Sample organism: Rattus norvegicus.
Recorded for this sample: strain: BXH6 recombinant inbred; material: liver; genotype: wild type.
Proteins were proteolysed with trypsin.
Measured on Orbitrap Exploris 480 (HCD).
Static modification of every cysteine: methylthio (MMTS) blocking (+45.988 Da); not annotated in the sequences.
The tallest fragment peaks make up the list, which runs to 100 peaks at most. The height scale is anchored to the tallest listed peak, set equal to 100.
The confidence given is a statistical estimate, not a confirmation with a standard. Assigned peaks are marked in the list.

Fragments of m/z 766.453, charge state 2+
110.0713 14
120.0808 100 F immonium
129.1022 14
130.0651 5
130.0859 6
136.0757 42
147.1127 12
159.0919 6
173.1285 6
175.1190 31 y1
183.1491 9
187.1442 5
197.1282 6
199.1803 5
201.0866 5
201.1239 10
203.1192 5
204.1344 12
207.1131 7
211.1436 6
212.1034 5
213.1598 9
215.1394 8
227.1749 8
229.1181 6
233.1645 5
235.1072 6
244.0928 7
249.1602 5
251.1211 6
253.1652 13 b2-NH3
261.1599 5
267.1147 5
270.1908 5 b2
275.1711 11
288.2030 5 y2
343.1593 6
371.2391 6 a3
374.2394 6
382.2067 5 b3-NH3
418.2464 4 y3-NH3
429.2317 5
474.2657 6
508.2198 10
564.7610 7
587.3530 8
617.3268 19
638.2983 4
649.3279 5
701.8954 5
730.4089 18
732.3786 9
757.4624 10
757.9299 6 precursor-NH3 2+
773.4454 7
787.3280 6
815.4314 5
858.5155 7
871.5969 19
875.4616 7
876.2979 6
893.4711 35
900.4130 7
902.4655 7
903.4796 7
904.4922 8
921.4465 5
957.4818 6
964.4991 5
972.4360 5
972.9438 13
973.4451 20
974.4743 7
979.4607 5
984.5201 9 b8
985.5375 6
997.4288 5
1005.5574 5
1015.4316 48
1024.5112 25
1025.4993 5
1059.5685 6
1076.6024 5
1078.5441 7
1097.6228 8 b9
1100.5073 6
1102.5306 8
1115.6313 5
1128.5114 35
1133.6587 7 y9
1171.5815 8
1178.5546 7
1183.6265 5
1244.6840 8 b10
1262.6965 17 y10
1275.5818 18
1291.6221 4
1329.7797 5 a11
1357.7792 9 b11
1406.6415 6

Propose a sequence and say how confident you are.
1. LRECLPLIIFLR, 0.90